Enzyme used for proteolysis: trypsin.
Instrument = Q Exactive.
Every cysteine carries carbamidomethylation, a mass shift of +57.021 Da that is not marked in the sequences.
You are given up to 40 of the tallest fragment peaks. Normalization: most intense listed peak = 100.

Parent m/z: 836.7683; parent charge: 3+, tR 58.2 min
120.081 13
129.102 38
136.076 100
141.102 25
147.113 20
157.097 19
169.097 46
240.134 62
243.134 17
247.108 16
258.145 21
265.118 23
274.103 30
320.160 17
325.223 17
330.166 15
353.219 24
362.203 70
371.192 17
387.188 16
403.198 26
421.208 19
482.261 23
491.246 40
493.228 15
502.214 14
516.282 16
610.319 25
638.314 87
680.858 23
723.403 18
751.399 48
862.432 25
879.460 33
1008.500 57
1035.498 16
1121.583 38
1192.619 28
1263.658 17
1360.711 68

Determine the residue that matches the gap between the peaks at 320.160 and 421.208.
Measured gap 101.048 versus residue mass 101.048: a match to threonine (T).

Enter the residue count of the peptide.
23 residues in total.

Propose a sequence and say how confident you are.
GVYTLDLSGELPAALEQIFESQK - high

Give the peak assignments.
Imm-F	120.081
a2+	129.102
Imm-Y	136.076
PA-CO internal	141.102
y1+	147.113
b2+	157.097
PA internal	169.097
PAA internal	240.134
EL internal	243.134
YT-H2O internal	247.108
y2-NH3+	258.145
YT internal	265.118
SGE internal	274.103
b3+	320.160
TLD internal	330.166
LPAA internal	353.219
y3+	362.203
LEQ internal	371.192
LSGE internal	387.188
b4-H2O+	403.198
b4+	421.208
PAALE internal	482.261
y4+	491.246
YTLD internal	493.228
b5-H2O+	516.282
PAALEQ internal	610.319
y5+	638.314
y12++	680.858
y6+	751.399
y7-NH3+	862.432
y7+	879.460
y8+	1008.500
b10+	1035.498
y9+	1121.583
y10+	1192.619
y11+	1263.658
y12+	1360.711

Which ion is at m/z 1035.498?
m/z 1035.498 is due to b10+, that is, the first 10 residues (GVYTLDLSGE), charge 1+.

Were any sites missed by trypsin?
No missed sites.

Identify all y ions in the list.
y1, y3, y4, y5, y6, y7, y8, y9, y10, y11 and y12.